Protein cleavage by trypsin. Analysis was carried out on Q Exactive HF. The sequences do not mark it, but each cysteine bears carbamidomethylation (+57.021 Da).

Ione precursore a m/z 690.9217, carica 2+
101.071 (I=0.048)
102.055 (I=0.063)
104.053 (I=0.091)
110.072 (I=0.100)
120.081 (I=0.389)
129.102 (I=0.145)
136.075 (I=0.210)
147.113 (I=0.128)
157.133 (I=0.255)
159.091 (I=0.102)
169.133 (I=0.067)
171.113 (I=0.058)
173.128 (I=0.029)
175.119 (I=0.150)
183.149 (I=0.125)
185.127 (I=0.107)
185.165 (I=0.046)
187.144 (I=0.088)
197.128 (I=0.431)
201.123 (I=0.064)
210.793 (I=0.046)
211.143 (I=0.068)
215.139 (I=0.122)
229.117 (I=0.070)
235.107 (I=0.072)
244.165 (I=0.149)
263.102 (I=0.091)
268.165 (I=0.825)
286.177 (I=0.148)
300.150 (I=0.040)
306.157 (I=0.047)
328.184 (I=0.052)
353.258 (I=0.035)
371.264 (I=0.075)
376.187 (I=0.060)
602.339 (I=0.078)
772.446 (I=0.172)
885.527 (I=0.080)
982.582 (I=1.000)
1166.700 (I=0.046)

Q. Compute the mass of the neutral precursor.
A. 1379.829 Da; that is (m/z − 1.00728) times 2.

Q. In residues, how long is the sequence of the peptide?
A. A total of 13 residues.

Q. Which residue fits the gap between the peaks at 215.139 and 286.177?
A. Observed 71.038, residue mass 71.037, matched to alanine (A).

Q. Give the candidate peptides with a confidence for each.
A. LTAIPLGIAGWLR [confident]

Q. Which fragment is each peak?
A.
- y9, 982.582
- b3-H2O, 268.165
- b2-H2O, 197.128
- int(AI-CO), 157.133
- y7, 772.446
- y1, 175.119
- b3, 286.177
- int(IP-CO), 183.149
- b2, 215.139
- int(AI), 185.127
- W immonium, 159.091
- a2, 187.144
- y8, 885.527
- y5, 602.339
- int(IP), 211.143
- int(LG), 171.113
- y11, 1166.700

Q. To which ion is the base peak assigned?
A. Identity of m/z 982.582: y9 - the last 9 residues (PLGIAGWLR), charge 1+.

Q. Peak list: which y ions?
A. y1, y5, y7, y8, y9 and y11.